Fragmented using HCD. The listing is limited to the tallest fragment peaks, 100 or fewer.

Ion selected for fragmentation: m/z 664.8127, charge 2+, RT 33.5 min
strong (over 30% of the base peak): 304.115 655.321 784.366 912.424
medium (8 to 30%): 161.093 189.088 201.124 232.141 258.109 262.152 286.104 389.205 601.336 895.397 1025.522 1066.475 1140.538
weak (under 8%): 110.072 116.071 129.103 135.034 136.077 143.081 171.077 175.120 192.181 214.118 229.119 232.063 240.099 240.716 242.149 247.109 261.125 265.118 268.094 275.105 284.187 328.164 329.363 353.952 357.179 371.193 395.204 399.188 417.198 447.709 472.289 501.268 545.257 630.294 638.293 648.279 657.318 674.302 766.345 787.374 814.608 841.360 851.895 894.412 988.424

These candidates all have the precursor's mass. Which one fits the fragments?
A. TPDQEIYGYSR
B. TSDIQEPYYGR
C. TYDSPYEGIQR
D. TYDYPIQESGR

Candidate B, TSDIQEPYYGR.

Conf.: 99%
Labelled peaks:
imm Y	136.077
a2	161.093
b2-H2O	171.077
y1	175.120
b2	189.088
internal DI-CO	201.124
internal DI	229.119
y2	232.141
internal QE-H2O	240.099
internal IQ	242.149
internal QE	258.109
internal PY	261.125
b3-H2O	286.104
b3	304.115
y5^2+	328.164
internal DIQ	357.179
internal IQE	371.193
a4	389.205
y3	395.204
b4-H2O	399.188
b4	417.198
y7-H2O^2+	447.709
b5	545.257
y5-NH3	638.293
y5	655.321
b6	674.302
y6	784.366
y7-H2O	894.412
y7-NH3	895.397
y7	912.424
y9	1140.538